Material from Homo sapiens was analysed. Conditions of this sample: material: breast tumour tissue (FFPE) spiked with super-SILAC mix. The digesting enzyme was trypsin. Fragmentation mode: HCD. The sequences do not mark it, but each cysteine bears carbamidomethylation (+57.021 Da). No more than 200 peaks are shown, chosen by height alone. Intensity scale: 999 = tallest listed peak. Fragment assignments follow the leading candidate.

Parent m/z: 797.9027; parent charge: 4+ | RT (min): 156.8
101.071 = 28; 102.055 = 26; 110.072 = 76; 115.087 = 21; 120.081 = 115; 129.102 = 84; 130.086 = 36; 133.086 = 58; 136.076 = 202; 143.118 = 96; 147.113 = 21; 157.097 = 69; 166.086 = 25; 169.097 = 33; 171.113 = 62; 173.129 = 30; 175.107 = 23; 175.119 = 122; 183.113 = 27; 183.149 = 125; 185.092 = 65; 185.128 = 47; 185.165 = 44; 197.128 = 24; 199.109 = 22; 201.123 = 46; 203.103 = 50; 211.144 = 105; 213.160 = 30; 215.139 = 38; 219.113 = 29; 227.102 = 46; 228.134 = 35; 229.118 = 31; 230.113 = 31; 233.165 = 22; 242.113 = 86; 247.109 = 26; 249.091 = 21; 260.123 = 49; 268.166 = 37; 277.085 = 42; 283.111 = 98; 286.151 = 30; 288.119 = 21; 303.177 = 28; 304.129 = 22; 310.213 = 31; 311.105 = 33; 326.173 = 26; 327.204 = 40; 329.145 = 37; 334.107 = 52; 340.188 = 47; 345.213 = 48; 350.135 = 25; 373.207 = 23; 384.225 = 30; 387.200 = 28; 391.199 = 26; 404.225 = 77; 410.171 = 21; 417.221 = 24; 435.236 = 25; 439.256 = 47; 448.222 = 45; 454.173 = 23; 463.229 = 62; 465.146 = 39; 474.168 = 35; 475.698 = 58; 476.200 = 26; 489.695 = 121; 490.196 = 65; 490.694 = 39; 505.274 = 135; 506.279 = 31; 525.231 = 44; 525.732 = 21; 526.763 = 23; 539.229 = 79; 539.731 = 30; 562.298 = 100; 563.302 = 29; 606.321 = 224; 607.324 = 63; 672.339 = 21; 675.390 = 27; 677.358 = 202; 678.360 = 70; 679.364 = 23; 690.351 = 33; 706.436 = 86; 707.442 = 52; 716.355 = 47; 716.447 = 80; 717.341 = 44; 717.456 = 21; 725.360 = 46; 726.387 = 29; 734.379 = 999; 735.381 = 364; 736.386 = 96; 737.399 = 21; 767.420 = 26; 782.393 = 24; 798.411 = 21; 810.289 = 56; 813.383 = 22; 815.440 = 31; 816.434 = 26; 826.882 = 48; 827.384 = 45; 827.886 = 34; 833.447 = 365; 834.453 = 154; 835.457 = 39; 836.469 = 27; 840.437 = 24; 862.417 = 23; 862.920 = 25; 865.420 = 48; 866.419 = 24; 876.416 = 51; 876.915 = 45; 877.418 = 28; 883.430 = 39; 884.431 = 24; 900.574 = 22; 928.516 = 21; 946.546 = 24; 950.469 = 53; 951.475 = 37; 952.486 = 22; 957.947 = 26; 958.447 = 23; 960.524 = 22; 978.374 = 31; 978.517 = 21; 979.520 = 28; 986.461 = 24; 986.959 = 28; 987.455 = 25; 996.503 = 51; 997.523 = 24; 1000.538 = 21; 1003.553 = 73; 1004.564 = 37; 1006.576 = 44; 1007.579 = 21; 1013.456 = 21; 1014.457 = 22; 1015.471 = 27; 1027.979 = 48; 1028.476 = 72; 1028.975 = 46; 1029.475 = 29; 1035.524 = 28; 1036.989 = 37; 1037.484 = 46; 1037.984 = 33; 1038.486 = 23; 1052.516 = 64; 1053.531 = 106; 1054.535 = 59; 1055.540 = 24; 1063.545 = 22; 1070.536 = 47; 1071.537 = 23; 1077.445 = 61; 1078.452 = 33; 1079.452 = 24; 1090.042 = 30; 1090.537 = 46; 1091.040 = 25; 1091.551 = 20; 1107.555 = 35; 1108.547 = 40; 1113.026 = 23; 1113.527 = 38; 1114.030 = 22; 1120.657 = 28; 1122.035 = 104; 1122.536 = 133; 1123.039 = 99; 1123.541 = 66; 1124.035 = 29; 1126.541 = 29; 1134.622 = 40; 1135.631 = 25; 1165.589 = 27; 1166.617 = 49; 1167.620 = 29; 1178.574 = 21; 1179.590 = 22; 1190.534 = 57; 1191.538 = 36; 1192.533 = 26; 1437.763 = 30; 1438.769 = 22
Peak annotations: 175.119 = y1 +R; 303.177 = y2 +Q; 404.225 = y3 +T; 505.274 = y4 +T; 606.321 = y5 +T; 677.358 = y6 +A; 734.379 = y7 +G; 833.447 = y8 +V; 1003.553 = y10 +GI; 1437.763 = y14; 277.085 = b2 +M(+15.99)E; 334.107 = b3 +G; 465.146 = b4 +M; 810.289 = b7 +KGC; 454.173 = b8^2+ +P; 978.374 = b9 +A; 489.695 = b9^2+; 1077.445 = b10 +V; 539.229 = b10^2+; 1190.534 = b11 +L; 826.882 = b15^2+; 876.416 = b16^2+ +V; 957.947 = b17^2+ +Y; 986.461 = b18^2+ +G; 1036.989 = b19^2+ +T; 1122.035 = b21^2+ +LG; 1178.574 = b22^2+ +I; 286.151 = y2-NH3; 387.200 = y3-NH3; 815.440 = y8-H2O; 928.516 = y9-H2O; 288.119 = b5-H2O^2+; 1013.456 = b10-CH4SO; 1126.541 = b11-CH4SO; 1027.979 = b19-H2O^2+; 1028.476 = b19-NH3^2+; 1113.026 = b21-H2O^2+; 1113.527 = b21-NH3^2+; 249.091 = a2; 129.102 = int. VG-CO; 143.118 = int. AV-CO; 157.097 = int. VG; 169.097 = int. PA; 171.113 = int. AV; 175.107 = int. TT-CO; 183.149 = int. LP-CO; 185.092 = int. TT-H2O; 185.165 = int. VL-CO; 197.128 = int. TL-H2O; 201.123 = int. ID-CO; 203.103 = int. TT; 211.144 = int. LP; 213.160 = int. VL; 215.139 = int. TL; 228.134 = int. VGA; 229.118 = int. ID; 230.113 = int. TQ; 268.166 = int. PAV; 310.213 = int. VLP; 326.173 = int. PID; 327.204 = int. GIVG; 439.256 = int. LPID; 463.229 = int. PIDH; 562.298 = int. PIDHV; 725.360 = int. PIDHVY; 101.071 = immonium Q; 102.055 = immonium E; 110.072 = immonium H; 136.076 = immonium Y; 490.196 = b9^2+ iso1; 490.694 = b9^2+ iso2; 506.279 = y4 iso1; 539.731 = b10^2+ iso1; 563.302 = int. PIDHV iso1; 607.324 = y5 iso1; 678.360 = y6 iso1; 679.364 = y6 iso2; 735.381 = y7 iso1; 736.386 = y7 iso2; 827.384 = b15^2+ iso1; 827.886 = b15^2+ iso2; 834.453 = y8 iso1; 835.457 = y8 iso2; 876.915 = b16^2+ iso1; 877.418 = b16^2+ iso2; 958.447 = b17^2+ iso1; 986.959 = b18^2+ iso1; 987.455 = b18^2+ iso2; 1004.564 = y10 iso1; 1014.457 = b10-CH4SO iso1; 1028.975 = b19-NH3^2+ iso1; 1029.475 = b19-NH3^2+ iso2; 1037.484 = b19^2+ iso1; 1037.984 = b19^2+ iso2; 1038.486 = b19^2+ iso3; 1078.452 = b10 iso1; 1079.452 = b10 iso2; 1114.030 = b21-NH3^2+ iso1; 1122.536 = b21^2+ iso1; 1123.039 = b21^2+ iso2; 1123.541 = b21^2+ iso3; 1191.538 = b11 iso1; 1192.533 = b11 iso2; 1438.769 = y14 iso1
Proposed sequence: M(+15.99)EGMKGCPAVLPIDHVYGTLGIVGATTTQR
Certainty: very high
Elemental formula: C137H226N38O43S3; Matched intensity: 68%; Backbone bonds with an ion: 23 of 29; Taxon: Homo sapiens; Measured neutral mass: 3187.582 Da; Residues the ladder does not order: M1-E2, K5-C7, P12-H15